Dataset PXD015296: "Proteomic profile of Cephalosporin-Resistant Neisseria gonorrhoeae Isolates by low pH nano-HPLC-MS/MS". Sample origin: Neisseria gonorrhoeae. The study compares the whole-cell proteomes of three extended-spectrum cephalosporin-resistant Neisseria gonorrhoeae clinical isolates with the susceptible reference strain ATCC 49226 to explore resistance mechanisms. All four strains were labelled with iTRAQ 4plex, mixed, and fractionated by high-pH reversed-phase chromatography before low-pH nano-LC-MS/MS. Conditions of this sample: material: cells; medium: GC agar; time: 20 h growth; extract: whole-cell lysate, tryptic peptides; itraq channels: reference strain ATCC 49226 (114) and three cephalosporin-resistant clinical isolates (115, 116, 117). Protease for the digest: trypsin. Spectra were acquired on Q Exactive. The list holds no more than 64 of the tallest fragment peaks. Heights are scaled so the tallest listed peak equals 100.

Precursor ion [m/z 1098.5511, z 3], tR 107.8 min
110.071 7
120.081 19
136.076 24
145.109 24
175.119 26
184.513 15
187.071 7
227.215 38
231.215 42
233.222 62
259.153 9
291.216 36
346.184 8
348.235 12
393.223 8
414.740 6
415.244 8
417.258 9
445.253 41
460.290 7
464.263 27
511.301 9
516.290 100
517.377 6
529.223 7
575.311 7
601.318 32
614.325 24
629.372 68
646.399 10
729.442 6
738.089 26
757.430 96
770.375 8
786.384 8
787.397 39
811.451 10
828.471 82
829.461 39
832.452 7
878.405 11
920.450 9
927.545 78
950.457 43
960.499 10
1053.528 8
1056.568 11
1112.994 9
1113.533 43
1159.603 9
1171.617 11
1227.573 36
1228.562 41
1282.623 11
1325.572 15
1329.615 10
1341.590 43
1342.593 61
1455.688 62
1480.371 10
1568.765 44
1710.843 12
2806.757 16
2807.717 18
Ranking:
1. [iTRAQ4plex]-NSVALQAVENGEIDAALINNYYWHAFAR (confidence 99%)
Mods: an iTRAQ 4-plex tag on the N-terminus | Elemental formula: C146[13C]3H221N40[15N]O44 | Calculated mass: 3292.6387 Da | Precursor error: -2.2 ppm | Intensity explained: 60% | Bonds covered: 18 of 27 | Neutral mass: 3292.631 Da | Order taken from the database: N10-I18, F26-A27
What each peak is:
110.071 7 immonium H
120.081 19 immonium F
136.076 24 immonium Y
145.109 24 cleaved tag
175.119 26 y(1)+
184.513 15 unassigned
187.071 7 internal GE
227.215 38 unassigned
231.215 42 unassigned
233.222 62 unassigned
259.153 9 b(1)+
291.216 36 unassigned
346.184 8 b(2)+
348.235 12 unassigned
393.223 8 y(3)+
414.740 6 unassigned
415.244 8 unassigned
417.258 9 a(3)+
445.253 41 b(3)+
460.290 7 unassigned
464.263 27 y(4)+
511.301 9 unassigned
516.290 100 b(4)+
517.377 6 unassigned
529.223 7 unassigned
575.311 7 unassigned
601.318 32 y(5)+
614.325 24 unassigned
629.372 68 b(5)+
646.399 10 unassigned
729.442 6 a(6)+
738.089 26 unassigned
757.430 96 b(6)+
770.375 8 y(6)-NH3+
786.384 8 unassigned
787.397 39 y(6)+
811.451 10 b(7)-NH3+
828.471 82 b(7)+
829.461 39 unassigned
832.452 7 unassigned
878.405 11 unassigned
920.450 9 unassigned
927.545 78 b(8)+
950.457 43 y(7)+
960.499 10 y(16)-H2O++
1053.528 8 y(18)-H2O++
1056.568 11 b(9)+
1112.994 9 unassigned
1113.533 43 y(8)+
1159.603 9 unassigned
1171.617 11 unassigned
1227.573 36 y(9)+
1228.562 41 unassigned
1282.623 11 unassigned
1325.572 15 unassigned
1329.615 10 unassigned
1341.590 43 y(10)+
1342.593 61 y(10)+ isotope
1455.688 62 unassigned
1480.371 10 unassigned
1568.765 44 unassigned
1710.843 12 unassigned
2806.757 16 unassigned
2807.717 18 unassigned